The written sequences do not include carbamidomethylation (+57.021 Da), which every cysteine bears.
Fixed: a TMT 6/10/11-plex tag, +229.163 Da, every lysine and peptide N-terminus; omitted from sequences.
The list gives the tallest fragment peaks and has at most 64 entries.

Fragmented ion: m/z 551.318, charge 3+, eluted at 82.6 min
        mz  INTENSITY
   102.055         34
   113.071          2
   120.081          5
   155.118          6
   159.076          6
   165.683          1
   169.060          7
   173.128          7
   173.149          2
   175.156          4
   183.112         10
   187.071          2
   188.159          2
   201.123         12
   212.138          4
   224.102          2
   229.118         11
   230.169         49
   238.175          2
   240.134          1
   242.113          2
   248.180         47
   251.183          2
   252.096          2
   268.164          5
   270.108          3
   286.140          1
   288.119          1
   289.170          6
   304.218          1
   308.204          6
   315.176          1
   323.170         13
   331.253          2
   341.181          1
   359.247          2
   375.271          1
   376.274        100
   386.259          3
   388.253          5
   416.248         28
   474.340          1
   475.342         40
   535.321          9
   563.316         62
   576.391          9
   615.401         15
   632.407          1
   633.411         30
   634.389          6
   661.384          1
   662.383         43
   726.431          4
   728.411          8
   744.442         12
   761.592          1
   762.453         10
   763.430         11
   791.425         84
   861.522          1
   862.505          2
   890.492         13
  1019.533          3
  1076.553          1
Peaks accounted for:
376.274  y1
475.342  y2
238.175  y2++
576.391  y3
633.411  y4
762.453  y5
861.522  y6
416.248  b1
563.316  b2
662.383  b3
791.425  b4
890.492  b5
1019.533  b6
1076.553  b7
359.247  y1-NH3
615.401  y4-H2O
308.204  y4-H2O++
744.442  y5-H2O
388.253  a1
535.321  a2
634.389  a3
763.430  a4
159.076  GT internal
169.060  EG-H2O internal
173.128  TV-CO internal
183.112  TV-H2O internal
187.071  EG internal
201.123  TV internal
229.118  VE internal
270.108  EGT-H2O internal
286.140  VEG internal
288.119  EGT internal
102.055  E immonium
120.081  F immonium
230.169  intact tag
First choice: WFVEVEGTVK
Conf.: 99%
Mods: only the fixed ones
Theoretical neutral mass: 1650.9387 Da
Backbone bonds with an ion: 9 of 9
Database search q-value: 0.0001
Precursor neutral mass: 1650.932 Da
Order not shown by the fragments: none

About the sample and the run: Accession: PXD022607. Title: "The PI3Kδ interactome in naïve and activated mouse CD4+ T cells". The analysed material came from Mus musculus. Recorded for this sample: material: CD4+ T cell blasts; extract: streptavidin affinity purification; mixed: p110δ-AviTag vs control pull-down, unstimulated vs TCR-stimulated. The protease used was trypsin. Instrument: Q Exactive Plus; fragmentation: HCD.